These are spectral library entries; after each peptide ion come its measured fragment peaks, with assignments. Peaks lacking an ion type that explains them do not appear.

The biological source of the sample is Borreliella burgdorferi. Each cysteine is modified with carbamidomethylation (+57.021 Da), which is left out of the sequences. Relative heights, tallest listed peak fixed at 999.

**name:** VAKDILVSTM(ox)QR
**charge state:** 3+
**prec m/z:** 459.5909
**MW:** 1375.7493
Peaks
175.12 [130] y1+
303.18 [115] y2+
357.21 [92] int. KDI
386.22 [98] y3-CH4SO+
414.24 [211] b4+
450.21 [175] y3+
470.30 [170] int. KDIL
487.26 [178] y4-CH4SO+
527.32 [468] b5+
551.26 [246] y4+
574.30 [875] y5-CH4SO+
612.41 [128] a6+
638.29 [999] y5+
640.40 [539] b6+
673.36 [311] y6-CH4SO+
737.36 [254] y6+
ID confidence: 99%

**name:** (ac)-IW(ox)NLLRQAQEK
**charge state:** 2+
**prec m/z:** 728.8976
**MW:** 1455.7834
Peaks
129.10 [111] y1-H2O+
130.09 [48] y1-NH3+
147.11 [56] y1+
358.17 [231] b2+
455.19 [49] b3-NH3+
472.22 [109] b3+
585.30 [81] b4+
855.47 [112] y7-NH3+
872.50 [726] y7+
985.58 [360] y8+
1082.60 [173] y9-NH3+
1099.62 [999] y9+
1181.66 [58] b9+
ID confidence: 99%

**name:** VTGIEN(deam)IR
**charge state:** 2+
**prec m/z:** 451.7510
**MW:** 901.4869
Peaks
84.04 [201] imm. E-H2O
86.10 [835] imm. L/I
102.06 [149] imm. E
175.12 [318] y1+
240.13 [187] b3-H2O+
288.20 [999] y2+
532.27 [160] y4+
645.36 [564] y5+
ID confidence: 99%